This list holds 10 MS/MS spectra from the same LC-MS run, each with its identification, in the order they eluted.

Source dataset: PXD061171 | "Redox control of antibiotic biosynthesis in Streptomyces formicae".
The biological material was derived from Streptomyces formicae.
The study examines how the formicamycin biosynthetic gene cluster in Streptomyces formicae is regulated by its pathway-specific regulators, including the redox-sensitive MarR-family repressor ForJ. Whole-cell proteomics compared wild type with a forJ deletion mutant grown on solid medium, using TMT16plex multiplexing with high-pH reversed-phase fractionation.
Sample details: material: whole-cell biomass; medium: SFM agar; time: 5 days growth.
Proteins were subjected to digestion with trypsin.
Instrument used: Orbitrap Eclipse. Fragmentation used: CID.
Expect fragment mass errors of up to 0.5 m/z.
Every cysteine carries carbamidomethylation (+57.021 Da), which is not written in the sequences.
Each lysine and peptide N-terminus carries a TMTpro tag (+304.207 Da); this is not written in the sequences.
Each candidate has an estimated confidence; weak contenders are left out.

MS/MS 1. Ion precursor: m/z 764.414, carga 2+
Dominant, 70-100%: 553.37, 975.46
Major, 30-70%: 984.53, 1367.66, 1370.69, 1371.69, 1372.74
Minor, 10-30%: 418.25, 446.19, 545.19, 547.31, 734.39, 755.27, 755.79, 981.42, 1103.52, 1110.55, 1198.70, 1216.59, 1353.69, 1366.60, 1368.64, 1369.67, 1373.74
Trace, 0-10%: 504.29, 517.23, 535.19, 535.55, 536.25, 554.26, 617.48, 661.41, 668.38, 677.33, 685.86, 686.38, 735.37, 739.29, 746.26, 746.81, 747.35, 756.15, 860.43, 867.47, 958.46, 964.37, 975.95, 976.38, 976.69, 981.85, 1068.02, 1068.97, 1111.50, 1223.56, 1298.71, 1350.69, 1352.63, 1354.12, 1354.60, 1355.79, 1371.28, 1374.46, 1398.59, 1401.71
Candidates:
* LENQADQIHR [99%]
Monoisotopic mass: 1526.8126 Da | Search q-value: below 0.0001
Assigned peaks: [(975.46, "b6"), (553.37, "y4"), (1353.69, "b9"), (1110.55, "y9"), (981.42, "y8"), (547.31, "b2"), (418.25, "b1"), (1216.59, "b8"), (755.27, "p-H2O(2+)"), (1198.70, "b8-H2O"), (1103.52, "b7"), (677.33, "b9(2+)"), (554.26, "y4 13C"), (536.25, "y4-NH3"), (739.29, "y6"), (535.19, "y4-H2O"), (860.43, "b5"), (668.38, "y5"), (661.41, "b3"), (958.46, "b6-NH3"), (1111.50, "y9 13C"), (867.47, "y7"), (964.37, "y8-NH3")]

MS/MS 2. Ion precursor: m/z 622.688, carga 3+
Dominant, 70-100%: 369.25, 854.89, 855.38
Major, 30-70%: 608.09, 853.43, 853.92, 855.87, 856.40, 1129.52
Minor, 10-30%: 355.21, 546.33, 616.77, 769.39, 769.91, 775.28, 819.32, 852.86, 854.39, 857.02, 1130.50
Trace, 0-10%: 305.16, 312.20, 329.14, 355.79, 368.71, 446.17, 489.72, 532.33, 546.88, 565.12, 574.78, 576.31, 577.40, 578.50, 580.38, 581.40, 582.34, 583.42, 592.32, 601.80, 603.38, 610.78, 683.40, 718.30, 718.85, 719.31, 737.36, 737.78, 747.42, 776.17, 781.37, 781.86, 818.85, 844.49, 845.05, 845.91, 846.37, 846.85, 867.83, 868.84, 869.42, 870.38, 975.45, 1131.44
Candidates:
* KPGSIGGCATPGR [99%]
Monoisotopic mass: 1865.0438 Da | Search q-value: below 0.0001
Assigned peaks: [(369.25, "b1(2+)"), (1129.52, "y12"), (1130.50, "y12 13C"), (769.39, "b10(2+)"), (616.77, "p-H2O(3+)"), (775.28, "y8"), (546.33, "b5(2+)"), (846.37, "b12(2+)"), (489.72, "b4(2+)"), (718.30, "y7"), (329.14, "y3"), (603.38, "b7(2+)"), (312.20, "y3-NH3"), (776.17, "y8 13C"), (683.40, "b8(2+)"), (975.45, "y10")]

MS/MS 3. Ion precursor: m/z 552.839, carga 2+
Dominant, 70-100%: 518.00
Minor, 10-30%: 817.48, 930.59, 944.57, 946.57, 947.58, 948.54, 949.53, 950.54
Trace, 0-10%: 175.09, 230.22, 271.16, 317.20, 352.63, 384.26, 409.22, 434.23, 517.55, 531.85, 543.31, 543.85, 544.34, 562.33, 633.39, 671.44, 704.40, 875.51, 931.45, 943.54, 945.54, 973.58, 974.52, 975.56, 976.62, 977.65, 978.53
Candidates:
* EQAALLR [99%]
Monoisotopic mass: 1103.6623 Da | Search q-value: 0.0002
Assigned peaks: [(817.48, "b5"), (930.59, "b6"), (704.40, "b4"), (671.44, "y6"), (543.85, "p-H2O(2+)"), (434.23, "b1"), (175.09, "y1"), (271.16, "y2-NH3"), (633.39, "b3"), (562.33, "b2"), (931.45, "b6 13C"), (544.34, "b2-H2O")]

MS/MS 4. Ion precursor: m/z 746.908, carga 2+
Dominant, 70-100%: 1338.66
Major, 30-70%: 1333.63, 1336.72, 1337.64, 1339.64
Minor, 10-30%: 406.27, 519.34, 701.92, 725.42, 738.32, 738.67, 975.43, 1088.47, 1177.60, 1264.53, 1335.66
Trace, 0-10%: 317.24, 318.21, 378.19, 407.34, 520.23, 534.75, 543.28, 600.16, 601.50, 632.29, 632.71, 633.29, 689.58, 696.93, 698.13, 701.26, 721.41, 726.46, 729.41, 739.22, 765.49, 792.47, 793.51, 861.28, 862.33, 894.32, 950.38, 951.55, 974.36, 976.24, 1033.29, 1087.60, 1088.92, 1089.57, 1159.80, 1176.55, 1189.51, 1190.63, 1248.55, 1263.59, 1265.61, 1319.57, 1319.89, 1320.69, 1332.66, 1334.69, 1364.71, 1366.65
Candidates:
* TILCTGPEAAR [90%]
Monoisotopic mass: 1491.8040 Da | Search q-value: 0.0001
Assigned peaks: [(738.67, "p-NH3(2+)"), (406.27, "b1"), (519.34, "b2"), (861.28, "y8"), (974.36, "y9"), (317.24, "y3"), (1087.60, "y10"), (632.29, "b3"), (1176.55, "b8"), (792.47, "b4"), (950.38, "b6"), (543.28, "y5"), (407.34, "b1 13C"), (701.26, "y7"), (378.19, "a1")]

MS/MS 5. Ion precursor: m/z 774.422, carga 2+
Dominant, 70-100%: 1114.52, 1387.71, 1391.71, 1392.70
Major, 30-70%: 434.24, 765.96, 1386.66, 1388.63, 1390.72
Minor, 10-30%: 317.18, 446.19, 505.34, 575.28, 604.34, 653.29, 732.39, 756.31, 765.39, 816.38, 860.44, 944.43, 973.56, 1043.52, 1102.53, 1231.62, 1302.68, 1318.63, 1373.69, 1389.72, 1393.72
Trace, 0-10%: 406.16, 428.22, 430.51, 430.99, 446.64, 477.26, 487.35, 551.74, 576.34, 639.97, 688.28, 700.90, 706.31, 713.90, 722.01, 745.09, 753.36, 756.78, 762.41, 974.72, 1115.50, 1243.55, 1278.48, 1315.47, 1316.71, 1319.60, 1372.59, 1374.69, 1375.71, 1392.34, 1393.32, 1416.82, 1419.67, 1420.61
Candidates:
* EAVQQIEEAAR [99%]
Monoisotopic mass: 1546.8276 Da | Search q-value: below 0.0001
Assigned peaks: [(1114.52, "y10"), (434.24, "b1"), (604.34, "b3"), (944.43, "y8"), (1231.62, "b8"), (973.56, "b6"), (1043.52, "y9"), (860.44, "b5"), (732.39, "b4"), (1373.69, "b10"), (505.34, "b2"), (816.38, "y7"), (765.39, "p-H2O(2+)"), (1102.53, "b7"), (446.19, "y4"), (1302.68, "b9"), (575.28, "y5"), (317.18, "y3"), (688.28, "y6"), (974.72, "b6 13C"), (487.35, "b2-H2O"), (406.16, "a1"), (1374.69, "b10 13C"), (477.26, "a2"), (428.22, "y4-H2O"), (1115.50, "y10 13C")]

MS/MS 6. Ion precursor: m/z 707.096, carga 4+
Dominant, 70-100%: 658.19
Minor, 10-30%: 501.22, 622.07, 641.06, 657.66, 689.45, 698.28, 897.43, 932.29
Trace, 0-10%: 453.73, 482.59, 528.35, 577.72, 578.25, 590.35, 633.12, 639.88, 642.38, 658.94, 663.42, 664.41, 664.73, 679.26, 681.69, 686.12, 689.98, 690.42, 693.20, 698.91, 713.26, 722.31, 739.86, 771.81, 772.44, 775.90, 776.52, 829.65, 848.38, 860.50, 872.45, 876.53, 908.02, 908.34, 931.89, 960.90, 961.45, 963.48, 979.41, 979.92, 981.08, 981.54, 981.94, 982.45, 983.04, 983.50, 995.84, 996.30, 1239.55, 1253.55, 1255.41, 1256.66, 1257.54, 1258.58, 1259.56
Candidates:
* SADSGLAGPGELDRYPYAEAPGGDR [90%]
Monoisotopic mass: 2824.3589 Da | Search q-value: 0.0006
Assigned peaks: [(932.29, "y17(2+)"), (622.07, "y17(3+)"), (897.43, "b15(2+)"), (501.22, "y5"), (641.06, "y18(3+)"), (772.44, "y8"), (578.25, "b3"), (722.31, "b5"), (963.48, "b8")]

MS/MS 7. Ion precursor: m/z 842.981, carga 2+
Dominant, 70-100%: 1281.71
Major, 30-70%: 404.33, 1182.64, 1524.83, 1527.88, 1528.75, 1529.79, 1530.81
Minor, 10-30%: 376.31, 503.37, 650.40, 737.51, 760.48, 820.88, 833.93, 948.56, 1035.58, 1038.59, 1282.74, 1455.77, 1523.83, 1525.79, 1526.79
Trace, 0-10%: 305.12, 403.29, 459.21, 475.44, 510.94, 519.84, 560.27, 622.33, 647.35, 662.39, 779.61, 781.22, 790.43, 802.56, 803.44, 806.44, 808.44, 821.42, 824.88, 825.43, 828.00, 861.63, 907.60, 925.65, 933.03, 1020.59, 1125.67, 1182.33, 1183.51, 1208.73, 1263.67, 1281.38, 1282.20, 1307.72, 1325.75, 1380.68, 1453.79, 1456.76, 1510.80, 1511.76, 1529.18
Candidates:
* VVFSSTLSTVQGR [99%]
Monoisotopic mass: 1683.9480 Da | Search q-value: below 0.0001
Assigned peaks: [(1281.71, "y12"), (404.33, "b1"), (1182.64, "y11"), (1035.58, "y10"), (503.37, "b2"), (833.93, "p-H2O(2+)"), (650.40, "b3"), (376.31, "a1"), (760.48, "y7"), (948.56, "y9"), (737.51, "b4"), (1038.59, "b7"), (1208.73, "b9-H2O"), (1183.51, "y11 13C"), (647.35, "y6"), (1307.72, "b10-H2O"), (925.65, "b6"), (861.63, "y8"), (1453.79, "b11"), (560.27, "y5"), (907.60, "b6-H2O"), (1263.67, "y12-H2O"), (1020.59, "b7-H2O"), (806.44, "b5-H2O"), (1510.80, "b12"), (1125.67, "b8"), (1325.75, "b10"), (459.21, "y4"), (1511.76, "b12 13C"), (475.44, "a2"), (622.33, "a3")]

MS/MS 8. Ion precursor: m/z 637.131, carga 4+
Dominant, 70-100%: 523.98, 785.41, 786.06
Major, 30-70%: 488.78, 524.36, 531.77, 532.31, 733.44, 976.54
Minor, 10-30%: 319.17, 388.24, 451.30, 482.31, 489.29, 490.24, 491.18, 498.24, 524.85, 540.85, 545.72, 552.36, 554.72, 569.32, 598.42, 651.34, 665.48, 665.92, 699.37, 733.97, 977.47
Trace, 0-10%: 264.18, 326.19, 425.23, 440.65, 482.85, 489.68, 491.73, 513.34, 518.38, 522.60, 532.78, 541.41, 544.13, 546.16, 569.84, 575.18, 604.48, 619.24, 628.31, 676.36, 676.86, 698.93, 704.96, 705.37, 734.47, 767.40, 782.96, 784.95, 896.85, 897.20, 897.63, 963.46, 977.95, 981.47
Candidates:
* EGFELTVGKPEVVTK [99%]
Monoisotopic mass: 2544.4985 Da | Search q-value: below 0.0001
Assigned peaks: [(785.41, "b9(2+)"), (733.44, "y8(2+)"), (531.77, "b7-H2O(2+)"), (488.78, "y6(2+)"), (976.54, "y6"), (552.36, "y2"), (451.30, "y1"), (977.47, "y6 13C"), (491.18, "b2"), (569.32, "b8(2+)"), (540.85, "b7(2+)"), (651.34, "y3"), (326.19, "y3(2+)"), (782.96, "y9(2+)"), (963.46, "b6-H2O"), (767.40, "b4"), (981.47, "b6")]

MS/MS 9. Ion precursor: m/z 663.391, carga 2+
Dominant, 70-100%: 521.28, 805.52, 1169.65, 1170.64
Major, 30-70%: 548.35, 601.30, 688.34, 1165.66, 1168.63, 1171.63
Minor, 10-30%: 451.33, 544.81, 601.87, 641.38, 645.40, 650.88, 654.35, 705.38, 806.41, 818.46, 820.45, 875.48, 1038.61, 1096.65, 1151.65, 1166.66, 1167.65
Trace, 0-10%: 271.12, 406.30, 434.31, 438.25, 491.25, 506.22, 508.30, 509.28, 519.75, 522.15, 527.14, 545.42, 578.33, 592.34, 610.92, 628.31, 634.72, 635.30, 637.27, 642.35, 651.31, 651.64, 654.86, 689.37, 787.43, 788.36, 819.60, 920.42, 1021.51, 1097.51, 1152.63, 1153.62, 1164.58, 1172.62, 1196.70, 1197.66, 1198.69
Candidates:
* TDALIGYLR [99%]
Monoisotopic mass: 1324.7675 Da | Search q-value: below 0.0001
Assigned peaks: [(805.52, "y7"), (521.28, "b2"), (818.46, "b5"), (654.35, "p-H2O(2+)"), (451.33, "y3"), (1038.61, "b7"), (875.48, "b6"), (705.38, "b4"), (1151.65, "b8"), (806.41, "y7 13C"), (1152.63, "b8 13C"), (787.43, "y7-H2O"), (920.42, "y8"), (491.25, "y4-NH3"), (406.30, "b1"), (592.34, "b3"), (522.15, "b2 13C"), (508.30, "y4"), (1021.51, "b7-NH3"), (271.12, "y2-NH3"), (434.31, "y3-NH3"), (819.60, "b5 13C")]

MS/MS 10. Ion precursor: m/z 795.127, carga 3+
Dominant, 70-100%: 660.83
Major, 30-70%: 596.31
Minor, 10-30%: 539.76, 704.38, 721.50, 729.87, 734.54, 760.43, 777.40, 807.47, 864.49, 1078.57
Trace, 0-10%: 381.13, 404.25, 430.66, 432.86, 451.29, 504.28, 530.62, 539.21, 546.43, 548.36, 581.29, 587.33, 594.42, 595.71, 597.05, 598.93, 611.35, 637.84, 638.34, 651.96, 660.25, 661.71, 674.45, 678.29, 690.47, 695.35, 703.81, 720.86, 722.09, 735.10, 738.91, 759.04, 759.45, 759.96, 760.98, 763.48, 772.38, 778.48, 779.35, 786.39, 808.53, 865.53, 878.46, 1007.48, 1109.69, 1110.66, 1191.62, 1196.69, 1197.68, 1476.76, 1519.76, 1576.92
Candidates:
* LYQWTISPLLGPVCK [90%]
Monoisotopic mass: 2382.3631 Da | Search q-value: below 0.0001
Assigned peaks: [(704.38, "b9(2+)"), (864.49, "y5"), (760.43, "b10(2+)"), (807.47, "y4"), (1109.69, "b6"), (432.86, "y5(2+)"), (1196.69, "b7"), (611.35, "y2"), (404.25, "y4(2+)"), (598.93, "b7(2+)"), (451.29, "y1"), (1519.76, "b10"), (637.84, "y9(2+)"), (865.53, "y5 13C"), (808.53, "y4 13C"), (1197.68, "b7 13C"), (1110.66, "b6 13C"), (1576.92, "b11"), (581.29, "b2")]